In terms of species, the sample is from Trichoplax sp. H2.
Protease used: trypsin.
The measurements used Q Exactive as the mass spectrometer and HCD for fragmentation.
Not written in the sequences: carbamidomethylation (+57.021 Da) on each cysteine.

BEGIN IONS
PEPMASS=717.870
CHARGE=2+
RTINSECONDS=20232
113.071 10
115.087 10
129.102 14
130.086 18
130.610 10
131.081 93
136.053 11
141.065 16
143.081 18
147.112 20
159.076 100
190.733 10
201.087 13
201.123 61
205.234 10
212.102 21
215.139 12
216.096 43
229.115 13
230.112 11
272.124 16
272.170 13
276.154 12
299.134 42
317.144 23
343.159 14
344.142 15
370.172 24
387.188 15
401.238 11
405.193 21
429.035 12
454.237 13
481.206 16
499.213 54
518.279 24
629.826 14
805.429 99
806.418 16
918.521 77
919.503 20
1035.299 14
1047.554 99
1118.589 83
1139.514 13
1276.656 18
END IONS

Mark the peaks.
147.11 y(1) +K, 276.15 y(2) +E, 405.19 y(3) +E, 518.28 y(4) +I, 805.43 y(7) +SSI, 1047.55 y(9) +EI, 1118.59 y(10) +A, 1276.66 y(12) +GT, 159.08 b(2) +SA, 216.10 b(3) +G, 317.14 b(4) +T, 129.10 y(1)-H2O, 130.09 y(1)-NH3, 387.19 y(3)-H2O, 629.83 y(12)-H2O^2+, 141.07 b(2)-H2O, 299.13 b(4)-H2O, 370.17 b(5)-H2O, 499.21 b(6)-H2O, 131.08 a(2), 201.09 AE internal, 201.12 IS internal, 212.10 AGT-H2O internal, 230.11 AGT internal, 401.24 ISSI internal

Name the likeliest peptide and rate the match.
1) SAGTAEISSIIEEK 99%

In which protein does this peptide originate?
ATPase F1/V1/A1 complex alpha/beta subunit N-terminal domain-containing protein (TRIADDRAFT_9810, B3SF47, Trichoplax adhaerens), residues 25 to 38.

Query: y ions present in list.
y1, y2, y3, y4, y7, y9, y10 and y12.